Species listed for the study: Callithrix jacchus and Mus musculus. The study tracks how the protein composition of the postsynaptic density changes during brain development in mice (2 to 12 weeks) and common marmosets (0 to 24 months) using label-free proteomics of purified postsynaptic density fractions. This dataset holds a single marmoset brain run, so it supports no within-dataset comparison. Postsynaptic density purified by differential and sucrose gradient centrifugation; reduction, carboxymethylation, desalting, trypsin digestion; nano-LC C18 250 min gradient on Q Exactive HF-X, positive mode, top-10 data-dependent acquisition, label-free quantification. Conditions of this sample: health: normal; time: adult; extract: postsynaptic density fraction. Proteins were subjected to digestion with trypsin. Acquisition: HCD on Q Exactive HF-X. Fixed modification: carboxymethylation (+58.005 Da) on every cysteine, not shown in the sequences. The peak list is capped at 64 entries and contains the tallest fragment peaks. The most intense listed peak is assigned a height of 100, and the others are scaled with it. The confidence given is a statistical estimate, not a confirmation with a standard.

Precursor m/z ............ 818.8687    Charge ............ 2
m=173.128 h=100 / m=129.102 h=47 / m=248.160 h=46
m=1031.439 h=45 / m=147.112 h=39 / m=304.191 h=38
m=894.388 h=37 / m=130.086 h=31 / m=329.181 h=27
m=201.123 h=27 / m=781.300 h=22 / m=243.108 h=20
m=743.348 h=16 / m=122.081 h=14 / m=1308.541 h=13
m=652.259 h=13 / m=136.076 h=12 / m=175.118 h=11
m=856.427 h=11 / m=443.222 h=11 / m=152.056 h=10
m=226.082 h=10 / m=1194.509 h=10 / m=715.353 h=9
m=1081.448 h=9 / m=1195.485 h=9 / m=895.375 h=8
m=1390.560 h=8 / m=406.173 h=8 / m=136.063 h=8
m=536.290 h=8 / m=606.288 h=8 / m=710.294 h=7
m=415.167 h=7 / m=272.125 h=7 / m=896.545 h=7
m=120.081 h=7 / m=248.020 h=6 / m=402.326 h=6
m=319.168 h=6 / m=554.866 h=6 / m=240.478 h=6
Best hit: SIQNYHLECNETK
Reliability: 0.99
PTMs: only the fixed ones | Formula: C68H105N19O26S | Calculated monoisotopic mass: 1635.7199 Da | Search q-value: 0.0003 | Peptide ends: one end was not made by the enzyme
Peak labels: 129.102 y1-H2O; 130.086 y1-NH3; 136.076 immonium Y; 147.112 y1; 173.128 a2; 201.123 b2; 243.108 internal-QN; 248.160 y2; 329.181 b3; 406.173 internal-QNY; 443.222 b4; 606.288 b5; 652.259 y5; 710.294 y11-NH3^2+; 715.353 a6; 743.348 b6; 781.300 y6; 856.427 b7; 894.388 y7; 1031.439 y8; 1194.509 y9; 1308.541 y10